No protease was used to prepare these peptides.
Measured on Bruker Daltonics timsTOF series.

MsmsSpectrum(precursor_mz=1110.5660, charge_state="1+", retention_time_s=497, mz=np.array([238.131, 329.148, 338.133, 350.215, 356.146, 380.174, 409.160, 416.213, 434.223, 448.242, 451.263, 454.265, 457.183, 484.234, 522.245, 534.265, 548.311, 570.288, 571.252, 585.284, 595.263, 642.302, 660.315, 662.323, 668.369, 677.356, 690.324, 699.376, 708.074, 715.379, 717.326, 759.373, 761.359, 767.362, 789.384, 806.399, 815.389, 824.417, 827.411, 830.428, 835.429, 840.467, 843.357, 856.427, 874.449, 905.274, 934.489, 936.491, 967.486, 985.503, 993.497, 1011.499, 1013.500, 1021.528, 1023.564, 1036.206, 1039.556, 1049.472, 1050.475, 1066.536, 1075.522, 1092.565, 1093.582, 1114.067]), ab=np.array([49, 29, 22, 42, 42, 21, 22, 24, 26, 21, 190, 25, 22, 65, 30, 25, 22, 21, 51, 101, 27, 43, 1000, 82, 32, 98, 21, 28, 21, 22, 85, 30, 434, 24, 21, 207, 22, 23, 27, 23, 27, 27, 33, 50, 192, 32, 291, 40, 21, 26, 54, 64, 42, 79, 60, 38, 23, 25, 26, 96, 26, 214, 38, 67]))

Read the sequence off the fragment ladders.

The precursor, m/z 1110.5660 with charge state 1+, has neutral mass 1109.559 Da.

Stepping through the y ions from the C-terminus, beginning from water plus a proton (19.018):
y? 434.223: +415.205 = an unassigned stretch
y? 660.315: +226.092 = a gap, perhaps E + P
y? 761.359: +101.044 = T
y? 874.449: +113.090 = L/I
y? 1011.499: +137.050 = H
From the last y ion up to MH+: 99.07 = V

Start at 1.007 (a proton) and follow the b series from the N-terminus:
b? 350.215: +349.208 = an unassigned stretch
b? 451.263: +101.048 = T
b? 548.311: +97.048 = P
b? 677.356: +129.045 = E
b? 806.399: +129.043 = E
b? 934.489: +128.090 = K
b? 1021.528: +87.039 = S
Between the last b ion and the whole peptide (MH+ - H2O): 71.03 = A

The matched peptide reads VHLTPEEKSA and has a calculated mass of 1109.572 Da. Caveat: nothing in these steps tells L from I.

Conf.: confident, 99%
Fragment annotation: 434.223 y4, 660.315 y6, 761.359 y7, 874.449 y8, 1011.499 y9, 350.215 b3, 451.263 b4, 548.311 b5, 677.356 b6, 806.399 b7, 934.489 b8, 1021.528 b9, 416.213 y4-H2O, 642.302 y6-H2O, 856.427 y8-H2O, 993.497 y9-H2O, 1092.565 precursor-H2O, 338.133 int. PEE-H2O, 356.146 int. PEE, 457.183 int. TPEE, 484.234 int. PEEK, 1093.582 precursor-H2O iso1